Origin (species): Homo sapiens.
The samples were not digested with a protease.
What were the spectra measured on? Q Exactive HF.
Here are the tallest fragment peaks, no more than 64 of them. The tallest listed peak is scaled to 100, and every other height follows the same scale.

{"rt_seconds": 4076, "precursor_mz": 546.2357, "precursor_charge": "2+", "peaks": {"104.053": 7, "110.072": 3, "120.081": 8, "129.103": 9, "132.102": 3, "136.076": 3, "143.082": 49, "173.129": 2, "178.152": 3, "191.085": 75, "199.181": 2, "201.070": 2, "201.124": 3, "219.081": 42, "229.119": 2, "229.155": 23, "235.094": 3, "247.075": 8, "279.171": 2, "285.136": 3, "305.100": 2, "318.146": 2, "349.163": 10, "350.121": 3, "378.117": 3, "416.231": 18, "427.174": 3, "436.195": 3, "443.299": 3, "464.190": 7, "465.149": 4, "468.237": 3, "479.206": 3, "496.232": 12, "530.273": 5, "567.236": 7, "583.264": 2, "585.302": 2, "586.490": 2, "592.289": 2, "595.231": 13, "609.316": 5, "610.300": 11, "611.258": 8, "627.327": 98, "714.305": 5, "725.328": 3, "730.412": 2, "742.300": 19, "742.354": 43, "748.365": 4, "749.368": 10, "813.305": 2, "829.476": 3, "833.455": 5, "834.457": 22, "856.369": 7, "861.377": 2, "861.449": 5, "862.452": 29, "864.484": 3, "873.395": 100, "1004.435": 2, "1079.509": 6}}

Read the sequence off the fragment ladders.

Charge 2+ and m/z 546.2357 put the neutral mass of the precursor at 1090.457 Da.

Reading the y ions from the C-terminus, with water plus a proton (19.018) as the start:
y1 132.102: +113.084 = L/I
y2 279.171: +147.069 = F
y3 416.231: +137.060 = H
y4 530.273: +114.042 = N
y5 627.327: +97.054 = P
y6 742.354: +115.027 = D
y7 873.395: +131.041 = M
y8 1004.435: +131.040 = M
From the final y ion to the full peptide (MH+): 87.03 = S

Start at 1.007 (a proton) and follow the b series from the N-terminus:
b2 219.081: +218.074 = a gap that could be A + M(+15.99), or M + S
b3 350.121: +131.040 = M
b4 465.149: +115.028 = D
b(n) 813.305: +348.156 = a gap of unknown composition
Step from the last b ion to MH+ less water: 260.15 = a gap that could be F + L/I

The peptide SMMDPNHFL is the match, with a theoretical mass of 1090.458 Da. The mass differences alone cannot distinguish L from I.

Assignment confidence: almost certain
Fragment annotation:
| m/z | ion |
|---|---|
| 873.40 | y7 |
| 627.33 | y5 |
| 191.09 | a2 |
| 742.35 | y6 |
| 219.08 | b2 |
| 416.23 | y3 |
| 496.23 | PNHF internal |
| 610.30 | y5-NH3 |
| 349.16 | PNH internal |
| 247.08 | MD internal |
| 120.08 | imm F |
| 104.05 | imm M |
| 464.19 | DPNH internal |
| 856.37 | y7-NH3 |
| 530.27 | y4 |
| 465.15 | b4 |
| 378.12 | MMD internal |
| 725.33 | y6-NH3 |
| 350.12 | b3 |
| 285.14 | HF internal |
| 110.07 | imm H |
| 132.10 | y1 |
| 279.17 | y2 |
| 1004.44 | y8 |
| 201.07 | b2-H2O |
| 813.31 | b7 |